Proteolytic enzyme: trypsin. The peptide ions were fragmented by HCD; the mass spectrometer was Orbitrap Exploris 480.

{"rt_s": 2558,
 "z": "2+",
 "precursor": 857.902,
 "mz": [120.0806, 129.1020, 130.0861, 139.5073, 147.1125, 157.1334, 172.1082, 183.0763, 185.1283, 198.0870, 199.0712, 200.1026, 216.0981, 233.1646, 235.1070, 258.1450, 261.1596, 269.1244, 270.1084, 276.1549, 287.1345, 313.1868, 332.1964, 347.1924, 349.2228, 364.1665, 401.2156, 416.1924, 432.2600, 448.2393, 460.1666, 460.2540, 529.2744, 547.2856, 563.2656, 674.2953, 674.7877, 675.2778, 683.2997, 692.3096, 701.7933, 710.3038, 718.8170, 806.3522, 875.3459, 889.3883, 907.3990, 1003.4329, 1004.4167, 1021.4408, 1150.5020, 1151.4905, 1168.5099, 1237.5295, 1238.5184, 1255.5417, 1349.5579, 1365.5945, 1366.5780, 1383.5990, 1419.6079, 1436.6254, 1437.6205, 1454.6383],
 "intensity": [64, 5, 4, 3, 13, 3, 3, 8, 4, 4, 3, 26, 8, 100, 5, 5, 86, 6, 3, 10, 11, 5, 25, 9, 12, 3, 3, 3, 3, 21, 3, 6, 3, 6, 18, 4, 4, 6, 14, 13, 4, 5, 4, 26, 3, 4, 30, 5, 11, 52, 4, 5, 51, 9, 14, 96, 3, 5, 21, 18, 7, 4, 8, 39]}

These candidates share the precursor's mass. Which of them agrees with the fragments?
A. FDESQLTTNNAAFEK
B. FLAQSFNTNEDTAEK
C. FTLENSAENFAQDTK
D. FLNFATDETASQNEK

B, sequence FLAQSFNTNEDTAEK. Matched b and y ions by option: 3 for A, 17 for B, 1 for C and 5 for D.

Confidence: firm, 99%
Ions assigned: {"a2": 233.1646, "y11": 1255.5417, "b2": 261.1596, "immonium F": 120.0806, "y9": 1021.4408, "y10": 1168.5099, "y13": 1454.6383, "y8": 907.3990, "internal AQ": 200.1026, "y7": 806.3522, "b3": 332.1964, "y12-NH3": 1366.5780, "y4": 448.2393, "y12": 1383.5990, "y5": 563.2656, "y11-NH3": 1238.5184, "y12-H2O++": 683.2997, "y6": 692.3096, "y1": 147.1125, "internal AQS": 287.1345, "y9-NH3": 1004.4167, "y2": 276.1549, "y11-H2O": 1237.5295, "y3": 347.1924, "internal QS": 216.0981, "y13-NH3": 1437.6205, "y6-NH3": 675.2778, "internal AQS-H2O": 269.1244, "b4": 460.2540, "b5": 547.2856, "y12-H2O": 1365.5945, "y10-NH3": 1151.4905, "y2-H2O": 258.1450, "internal SF": 235.1070, "internal LAQ": 313.1868, "y1-H2O": 129.1020, "y9-H2O": 1003.4329, "y10-H2O": 1150.5020, "y13-H2O++": 718.8170, "y13-H2O": 1436.6254, "y1-NH3": 130.0861, "internal LA": 185.1283, "y6-H2O": 674.2953, "y8-H2O": 889.3883, "internal QS-H2O": 198.0870, "a4": 432.2600, "internal TNED": 460.1666, "internal AQ-CO": 172.1082, "internal LA-CO": 157.1334, "b5-H2O": 529.2744}